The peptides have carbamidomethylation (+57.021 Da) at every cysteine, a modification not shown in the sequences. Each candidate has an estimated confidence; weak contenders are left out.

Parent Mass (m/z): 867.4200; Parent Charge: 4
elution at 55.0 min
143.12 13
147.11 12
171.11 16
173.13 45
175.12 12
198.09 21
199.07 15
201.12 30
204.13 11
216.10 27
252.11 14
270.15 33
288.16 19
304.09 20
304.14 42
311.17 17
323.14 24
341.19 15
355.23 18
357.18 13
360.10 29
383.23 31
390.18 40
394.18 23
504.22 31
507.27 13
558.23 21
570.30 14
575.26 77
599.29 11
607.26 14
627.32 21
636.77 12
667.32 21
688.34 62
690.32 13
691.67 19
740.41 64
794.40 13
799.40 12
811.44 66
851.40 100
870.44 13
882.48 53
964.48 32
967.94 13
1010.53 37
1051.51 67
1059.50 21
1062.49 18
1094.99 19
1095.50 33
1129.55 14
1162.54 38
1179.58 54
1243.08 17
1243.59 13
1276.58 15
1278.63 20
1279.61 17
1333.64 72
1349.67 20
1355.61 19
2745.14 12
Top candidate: RAEVNGLAAQGKYEGSGEDGGAAVQSLYIANHAY
Match probability: 0.99
Lower-ranked matches: none close
Mods: none
Share of listed intensity explained: 65%
Backbone bonds with an ion: 17 of 33
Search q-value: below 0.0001
Organism: Bos taurus
Neutral mass: 3465.651 Da
Order not shown by the fragments: R1-E3, V4-N5, G11-A22, H32-Y34
Fragment assignments: 143.12: internal GL-CO, 171.11: internal GL, 173.13: internal SL-CO, 198.09: internal QS-H2O, 201.12: internal SL, 216.10: internal QS, 252.11: internal NH, 323.14: internal ANH, 357.18: b3, 390.18: y3, 394.18: internal ANHA, 504.22: y4, 558.23: y5-NH3, 570.30: b5, 575.26: y5, 627.32: b6, 688.34: y6, 740.41: b7, 794.40: b8-NH3, 811.44: b8, 851.40: y7, 882.48: b9, 964.48: y8, 1010.53: b10, 1051.51: y9, 1059.50: b22++, 1162.54: y10-NH3, 1179.58: y10, 1243.08: b26-H2O++, 1243.59: b26-NH3++, 1278.63: y11, 1349.67: y12, 1355.61: y27-NH3++

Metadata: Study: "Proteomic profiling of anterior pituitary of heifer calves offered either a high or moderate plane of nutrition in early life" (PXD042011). Source species: Bos taurus. Recorded for this sample: material: anterior pituitary; time: 21 weeks of age. Digestion: trypsin. Recorded with HCD fragmentation (instrument: Q Exactive HF).